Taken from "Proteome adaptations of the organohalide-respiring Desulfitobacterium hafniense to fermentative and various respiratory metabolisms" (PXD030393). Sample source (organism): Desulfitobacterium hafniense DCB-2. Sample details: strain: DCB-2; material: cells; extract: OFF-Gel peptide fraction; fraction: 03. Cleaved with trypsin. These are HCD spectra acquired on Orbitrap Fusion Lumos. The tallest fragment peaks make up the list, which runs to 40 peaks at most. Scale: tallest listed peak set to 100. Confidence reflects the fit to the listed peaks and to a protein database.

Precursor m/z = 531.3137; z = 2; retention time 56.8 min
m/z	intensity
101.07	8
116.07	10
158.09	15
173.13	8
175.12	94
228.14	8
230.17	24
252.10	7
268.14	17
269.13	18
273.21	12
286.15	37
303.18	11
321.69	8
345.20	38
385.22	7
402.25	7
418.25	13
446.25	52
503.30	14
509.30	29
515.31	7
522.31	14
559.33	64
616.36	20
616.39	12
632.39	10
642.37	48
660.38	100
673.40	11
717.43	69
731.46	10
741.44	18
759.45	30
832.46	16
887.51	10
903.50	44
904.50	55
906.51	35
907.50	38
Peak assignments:
y1 +R	175.12
y2 +Q	303.18
y3 +V	402.25
y4 +T	503.30
y5 +I	616.39
y6 +T	717.43
b1 +(tmt)-D	345.20
b2 +T	446.25
b3 +I	559.33
b4 +T	660.38
b5 +V	759.45
b6 +Q	887.51
y1-NH3	158.09
y2-NH3	286.15
y3-NH3	385.22
b4-H2O	642.37
b5-H2O	741.44
a2	418.25
a4	632.39
a5	731.46
p-H2O(2+)	522.31
int(VQ)	228.14
immonium Q	101.07
intact tag	230.17
Proposed peptide: (tmt)-DTITVQR, near certain, 99%
Modifications: a TMT 6/10/11-plex tag on the N-terminus
Chemical formula: C42[13C]4H81N12[15N]O15
Explained intensity: 68%
Backbone bonds with an ion: 6 of 6
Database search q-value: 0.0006
From protein: Electron transfer flavoprotein small subunit (Dhaf_2776, B8FX81)
Residues: 156-162
Protein's organism: Desulfitobacterium hafniense